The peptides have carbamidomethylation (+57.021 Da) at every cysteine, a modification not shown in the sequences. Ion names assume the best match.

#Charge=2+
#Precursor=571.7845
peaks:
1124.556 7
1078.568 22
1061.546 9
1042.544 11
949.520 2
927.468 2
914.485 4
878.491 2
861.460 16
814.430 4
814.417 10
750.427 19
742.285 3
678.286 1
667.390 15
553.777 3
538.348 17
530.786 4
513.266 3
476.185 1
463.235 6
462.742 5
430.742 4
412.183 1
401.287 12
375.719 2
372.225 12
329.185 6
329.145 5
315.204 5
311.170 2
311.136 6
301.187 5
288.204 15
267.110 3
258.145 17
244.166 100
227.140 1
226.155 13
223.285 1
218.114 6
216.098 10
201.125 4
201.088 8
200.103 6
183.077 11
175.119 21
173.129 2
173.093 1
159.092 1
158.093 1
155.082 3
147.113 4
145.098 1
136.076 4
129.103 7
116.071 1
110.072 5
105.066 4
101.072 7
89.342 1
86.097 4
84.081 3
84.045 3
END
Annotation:
m/z 84.045: imm E-H2O
m/z 86.097: imm L/I
m/z 101.072: imm Q
m/z 110.072: imm H
m/z 158.093: y(1)-NH3
m/z 173.093: a(2)
m/z 175.119: y(1)
m/z 183.077: b(2)-H2O
m/z 201.088: b(2)
m/z 288.204: y(2)
m/z 311.136: b(3)-H2O
m/z 329.145: b(3)
m/z 401.287: y(3)
m/z 412.183: b(4)-CH4SO
m/z 462.742: y(7)-H2O++
m/z 463.235: y(7)-NH3++
m/z 476.185: b(4)
m/z 538.348: y(4)
m/z 667.390: y(5)
m/z 678.286: b(6)-CH4SO
m/z 742.285: b(6)
m/z 750.427: y(6)-CH4SO
m/z 814.430: y(6)
m/z 878.491: y(7)-CH4SO
m/z 949.520: y(8)-CH4SO
Hits:
- [+27.9949]-TAQM[+15.9949]EHILR - 80%
- T[+27.9949]AQM[+15.9949]EHILR - 5%
The doubt is over which residue is modified.
Protein match: Biotin carboxylase (SMACR_09567, A0A8S8ZG96)

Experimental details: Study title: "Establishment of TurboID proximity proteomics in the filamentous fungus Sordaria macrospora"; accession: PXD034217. The sample was prepared from Sordaria macrospora. Sample conditions: material: mycelium; medium: Sordaria Westergaard's medium with 50 nM biotin and 40 mg/L arginine; time: 4 days growth; treatment: biotin boost 10 µM, 30 min; extract: biotin affinity purification (Strep-Tactin). Digestion protease: trypsin. Acquired on Q Exactive HF. Note that fragments of known charge are reported as if singly charged.